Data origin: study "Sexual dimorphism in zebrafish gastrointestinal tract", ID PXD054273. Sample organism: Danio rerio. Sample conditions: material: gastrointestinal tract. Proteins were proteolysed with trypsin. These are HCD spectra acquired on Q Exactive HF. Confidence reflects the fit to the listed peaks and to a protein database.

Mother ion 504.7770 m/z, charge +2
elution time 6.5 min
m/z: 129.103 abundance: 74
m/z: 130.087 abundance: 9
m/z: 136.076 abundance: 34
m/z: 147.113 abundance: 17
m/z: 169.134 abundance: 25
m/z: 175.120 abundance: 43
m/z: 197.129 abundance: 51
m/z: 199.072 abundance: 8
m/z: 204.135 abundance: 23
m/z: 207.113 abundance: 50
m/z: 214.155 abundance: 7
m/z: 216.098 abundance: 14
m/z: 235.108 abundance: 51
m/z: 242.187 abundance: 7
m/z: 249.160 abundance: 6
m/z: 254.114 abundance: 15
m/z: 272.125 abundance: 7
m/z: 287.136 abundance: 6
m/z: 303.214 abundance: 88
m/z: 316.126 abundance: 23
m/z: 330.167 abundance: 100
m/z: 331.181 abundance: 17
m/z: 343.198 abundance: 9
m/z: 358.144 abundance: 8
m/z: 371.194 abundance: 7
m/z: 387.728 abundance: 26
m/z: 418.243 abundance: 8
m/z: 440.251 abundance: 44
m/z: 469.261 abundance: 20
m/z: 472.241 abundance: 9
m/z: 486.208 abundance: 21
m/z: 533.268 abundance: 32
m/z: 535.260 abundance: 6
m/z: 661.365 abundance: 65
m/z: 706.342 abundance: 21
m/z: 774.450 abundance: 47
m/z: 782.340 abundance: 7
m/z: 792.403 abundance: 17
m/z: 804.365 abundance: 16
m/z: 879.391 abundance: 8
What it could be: {"AYIKDDKR": "secure, 99%"}
Mass error: -0.5 ppm
Intensity explained: 48%
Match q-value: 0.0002
Protein's organism: Danio rerio
Observed mass: 1007.539 Da
Residues the ladder does not order: none
Ion assignments: 136.076 -> immonium Y, 175.120 -> y1, 207.113 -> a2, 235.108 -> b2, 242.187 -> IK internal, 303.214 -> y2, 387.728 -> y6^2+, 418.243 -> y3, 469.261 -> y7^2+, 472.241 -> IKDD internal, 533.268 -> y4, 661.365 -> y5, 706.342 -> b6, 774.450 -> y6